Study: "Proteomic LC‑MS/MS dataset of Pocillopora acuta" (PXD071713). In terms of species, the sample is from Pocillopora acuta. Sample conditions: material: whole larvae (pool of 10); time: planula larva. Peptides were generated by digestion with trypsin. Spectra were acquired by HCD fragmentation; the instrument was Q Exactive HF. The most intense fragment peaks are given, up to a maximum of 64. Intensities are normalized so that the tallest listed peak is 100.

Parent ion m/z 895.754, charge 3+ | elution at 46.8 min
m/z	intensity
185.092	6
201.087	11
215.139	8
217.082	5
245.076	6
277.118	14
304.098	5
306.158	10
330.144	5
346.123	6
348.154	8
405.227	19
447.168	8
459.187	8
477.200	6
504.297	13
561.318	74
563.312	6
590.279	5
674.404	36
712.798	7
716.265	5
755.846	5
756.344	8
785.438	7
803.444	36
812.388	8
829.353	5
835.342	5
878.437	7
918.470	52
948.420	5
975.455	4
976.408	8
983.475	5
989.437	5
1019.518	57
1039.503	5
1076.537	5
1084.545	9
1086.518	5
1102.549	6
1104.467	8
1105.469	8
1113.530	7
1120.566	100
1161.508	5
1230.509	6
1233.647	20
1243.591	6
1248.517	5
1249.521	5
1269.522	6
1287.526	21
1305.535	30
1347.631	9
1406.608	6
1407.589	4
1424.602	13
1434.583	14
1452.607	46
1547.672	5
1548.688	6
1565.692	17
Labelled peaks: y10 at 1120.566 | y5 at 561.318 | y9 at 1019.518 | y8 at 918.470 | b13 at 1452.607 | y6 at 674.404 | y7 at 803.444 | b12 at 1305.535 | b12-H2O at 1287.526 | y11 at 1233.647 | y3 at 405.227 | b14 at 1565.692 | b13-H2O at 1434.583 | int(FE) at 277.118 | y4 at 504.297 | b2 at 201.087 | y2 at 306.158 | int(IT) at 215.139 | b3 at 348.154 | b9 isotope at 1105.469 | b4-H2O at 459.187 | b9 at 1104.467 | y7-H2O at 785.438 | int(TDE) at 346.123 | int(DE) at 245.076 | b11-H2O at 1230.509 | b14-H2O isotope at 1548.688 | b4 at 477.200 | y10-H2O at 1102.549 | b11 isotope at 1249.521 | b14-H2O at 1547.672 | int(TD) at 217.082 | b3-H2O at 330.144 | b8 at 989.437 | b11 at 1248.517 | b5 at 590.279
First choice: EAFELFDHDGSGFITTDEIGVVMR
Estimated probability: 0.99
Molecular formula: C119H177N29O40S; Calculated monoisotopic mass: 2684.2428 Da; Intensity explained: 80%; Backbone bonds with an ion: 18 of 23; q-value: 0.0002; Measured neutral mass: 2684.240 Da; Order taken from the database: E1-A2, F6-H8, G10-S11, M23-R24